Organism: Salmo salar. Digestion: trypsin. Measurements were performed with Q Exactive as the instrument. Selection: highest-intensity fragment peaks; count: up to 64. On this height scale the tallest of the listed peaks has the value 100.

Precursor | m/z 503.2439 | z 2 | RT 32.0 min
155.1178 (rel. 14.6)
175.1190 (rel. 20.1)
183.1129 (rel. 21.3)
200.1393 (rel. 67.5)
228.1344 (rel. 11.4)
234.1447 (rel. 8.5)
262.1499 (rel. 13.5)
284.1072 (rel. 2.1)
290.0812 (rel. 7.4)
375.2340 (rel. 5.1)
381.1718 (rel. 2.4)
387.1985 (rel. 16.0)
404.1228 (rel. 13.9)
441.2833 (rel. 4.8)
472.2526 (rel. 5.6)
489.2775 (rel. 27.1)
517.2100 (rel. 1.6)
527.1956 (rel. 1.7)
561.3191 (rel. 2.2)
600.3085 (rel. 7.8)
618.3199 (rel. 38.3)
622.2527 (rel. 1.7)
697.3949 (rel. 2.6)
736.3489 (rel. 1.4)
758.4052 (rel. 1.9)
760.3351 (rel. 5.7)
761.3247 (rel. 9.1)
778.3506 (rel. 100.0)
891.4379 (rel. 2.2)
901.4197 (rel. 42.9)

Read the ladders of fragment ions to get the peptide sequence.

Precursor neutral mass is 1004.473 Da (m/z 503.2439, charge state 2+).

Reading from the C-terminal end, the y series starts at water plus a proton (19.018):
y1 175.1190: +156.1012 = R
y2 262.1499: +87.0309 = S
y3 375.2340: +113.0841 = L/I
y4 489.2775: +114.0435 = N
y5 618.3199: +129.0424 = E
y6 778.3506: +160.0307 = C(+57.02)
y7 891.4379: +113.0873 = L/I
Last y -> MH+ (whole peptide): 114.04 = N

b ions read from the N-terminal end; the starting point is a proton (1.007):
b2 228.1344: +227.1271 = maybe A + R, or L/I + N, or Q + V; order not shown
b4 517.2100: +289.0756 = maybe C(+57.02) + E; order not shown

Peptide match NLC(cam)ENISR; calc. mass 1004.471 Da. The mass differences alone cannot distinguish L from I.

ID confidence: 99%
Annotated peaks:
- y1, 175.12
- y2, 262.15
- y3, 375.23
- y4, 489.28
- y5, 618.32
- y6, 778.35
- y7, 891.44
- b2, 228.13
- b4, 517.21
- y4-NH3, 472.25
- y5-H2O, 600.31
- y6-H2O, 760.34
- y6-NH3, 761.32
- a2, 200.14
- C(cam)E internal, 290.08
- C(cam)EN internal, 404.12